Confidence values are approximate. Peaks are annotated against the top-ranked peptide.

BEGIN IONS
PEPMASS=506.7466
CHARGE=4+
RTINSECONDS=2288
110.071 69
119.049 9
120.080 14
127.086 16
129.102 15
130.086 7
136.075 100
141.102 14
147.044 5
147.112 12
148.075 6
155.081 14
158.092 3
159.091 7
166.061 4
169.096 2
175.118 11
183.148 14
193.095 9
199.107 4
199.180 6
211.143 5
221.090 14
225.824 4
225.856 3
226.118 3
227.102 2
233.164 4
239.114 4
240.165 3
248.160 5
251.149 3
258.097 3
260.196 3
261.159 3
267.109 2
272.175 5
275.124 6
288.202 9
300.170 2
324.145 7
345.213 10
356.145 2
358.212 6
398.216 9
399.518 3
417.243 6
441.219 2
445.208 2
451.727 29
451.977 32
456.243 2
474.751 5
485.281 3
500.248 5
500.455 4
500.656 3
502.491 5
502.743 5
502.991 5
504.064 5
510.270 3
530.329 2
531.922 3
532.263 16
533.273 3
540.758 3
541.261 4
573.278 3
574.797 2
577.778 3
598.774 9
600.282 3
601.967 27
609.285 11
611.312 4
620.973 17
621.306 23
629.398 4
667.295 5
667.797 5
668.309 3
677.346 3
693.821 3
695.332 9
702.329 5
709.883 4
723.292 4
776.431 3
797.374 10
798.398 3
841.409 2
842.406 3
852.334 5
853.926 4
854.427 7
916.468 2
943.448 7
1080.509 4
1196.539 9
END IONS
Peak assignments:
110.071 → imm. H
120.080 → imm. F
127.086 → internal-GP-CO
129.102 → y1-H2O
130.086 → y1-NH3
136.075 → imm. Y
147.112 → y1
155.081 → internal-GP
183.148 → internal-PI-CO
193.095 → a2
199.107 → internal-PT
211.143 → internal-PI
221.090 → b2
227.102 → internal-PE
233.164 → internal-IF-CO
239.114 → internal-EH-CO
248.160 → y2
251.149 → internal-IH
261.159 → internal-IF
267.109 → internal-EH
345.213 → y3
356.145 → internal-PEE
358.212 → internal-PIF
398.216 → internal-FIH
399.518 → y10^3+
445.208 → y11^3+
451.727 → y15^4+
451.977 → y15^4+ M+1
456.243 → y4-H2O
502.491 → precursor-NH3^4+
502.743 → precursor-NH3^4+ M+1
502.991 → precursor-NH3^4+ M+2
531.922 → y13^3+
598.774 → y10^2+
601.967 → y15^3+
611.312 → y5
620.973 → y16^3+
621.306 → y16^3+ M+1
723.292 → internal-PEETEH
797.374 → y13^2+
841.409 → y7
853.926 → y14^2+
854.427 → y14^2+ M+1
1196.539 → y10
Candidates: {"YGPIFIHPEETEHEPTK": 0.99}
Mods: none
Formula: C93H134N22O29
Precursor error: -5.6 ppm
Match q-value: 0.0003
Protein match: Protein polybromo-1 (PBRM1, Q86U86)
Position in protein: 1192-1208
Taxon: Homo sapiens

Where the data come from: Taxon: Homo sapiens. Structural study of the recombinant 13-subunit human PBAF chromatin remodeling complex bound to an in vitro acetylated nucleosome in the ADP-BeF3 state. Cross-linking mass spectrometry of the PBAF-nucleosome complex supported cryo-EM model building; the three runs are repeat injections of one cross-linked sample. Experimental condition: strain: Expi293F; material: purified recombinant PBAF complex bound to acetylated nucleosome; treatment: DSS cross-linking with ADP-BeF3. Digestion protease: trypsin. Precursors were fragmented using HCD; instrument: Q Exactive.